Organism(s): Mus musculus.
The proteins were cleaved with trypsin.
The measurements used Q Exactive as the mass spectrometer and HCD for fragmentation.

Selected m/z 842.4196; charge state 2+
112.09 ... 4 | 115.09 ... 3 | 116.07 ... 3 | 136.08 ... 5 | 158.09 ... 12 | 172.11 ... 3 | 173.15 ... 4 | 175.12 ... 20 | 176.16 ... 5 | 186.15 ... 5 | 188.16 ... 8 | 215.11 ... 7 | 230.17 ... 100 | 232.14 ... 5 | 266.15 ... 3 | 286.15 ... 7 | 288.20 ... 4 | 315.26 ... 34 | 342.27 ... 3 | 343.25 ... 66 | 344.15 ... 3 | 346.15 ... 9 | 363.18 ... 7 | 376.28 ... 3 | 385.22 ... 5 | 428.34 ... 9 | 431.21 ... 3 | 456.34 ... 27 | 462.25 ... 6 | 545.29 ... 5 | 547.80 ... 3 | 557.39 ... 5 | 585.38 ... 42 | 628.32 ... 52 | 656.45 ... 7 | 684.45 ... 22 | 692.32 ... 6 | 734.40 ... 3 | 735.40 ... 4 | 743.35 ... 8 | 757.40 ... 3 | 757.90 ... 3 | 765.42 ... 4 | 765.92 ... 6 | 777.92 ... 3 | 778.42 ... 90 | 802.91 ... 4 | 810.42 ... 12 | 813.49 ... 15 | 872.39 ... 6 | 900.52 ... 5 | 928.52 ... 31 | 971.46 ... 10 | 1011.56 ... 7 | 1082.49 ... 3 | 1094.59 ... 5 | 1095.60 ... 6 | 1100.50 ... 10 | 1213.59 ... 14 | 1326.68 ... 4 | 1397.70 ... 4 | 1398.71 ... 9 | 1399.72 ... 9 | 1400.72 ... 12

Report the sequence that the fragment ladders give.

The precursor m/z of 842.4196 at charge 2+ translates to a neutral mass of 1682.825 Da.

We read the y series from the C-terminus, starting from water plus a proton (19.018):
y1 175.12: +156.10 = R
y2 232.14: +57.02 = G
y3 363.18: +131.04 = M
y4 462.25: +99.07 = V
Gap from the last y ion to MH+: 1221.58 = an unresolved gap

b ladder as read from the N-terminus, with a proton (1.007) as the base:
b1 343.25: +342.24 = L/I with the terminal +229.16
b2 456.34: +113.09 = L/I
b3 585.38: +129.04 = E
b4 684.45: +99.07 = V
b5 813.49: +129.04 = E
b6 928.52: +115.03 = D

Across the two ladders, b 928.52 to the complement of y 462.25: 294.07 = possibly M(+15.99) + M(+15.99)

That gives (+229.16)-LLEVED[gap 294.07]VMGR; these steps do not settle the rest. L stands for leucine or isoleucine, which have the same mass.

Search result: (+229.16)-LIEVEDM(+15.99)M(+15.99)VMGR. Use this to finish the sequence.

294.07 = M(+15.99)M(+15.99) (calculated 294.071)
Whole peptide: calculated 1682.824 Da, measured 1682.825.

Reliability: confident
Peaks accounted for:
  175.12 y1
  232.14 y2
  363.18 y3
  462.25 y4
  343.25 b1
  456.34 b2
  585.38 b3
  684.45 b4
  813.49 b5
  928.52 b6
  158.09 y1-17
  215.11 y2-17
  346.15 y3-17
  545.29 y5-64
  692.32 y6-64
  1011.56 b7-64
  315.26 a1
  428.34 a2
  557.39 a3
  656.45 a4
  900.52 a6
  810.42 precursor-64^2
  344.15 internal-VED
  112.09 immonium R-17
  230.17 cleaved tag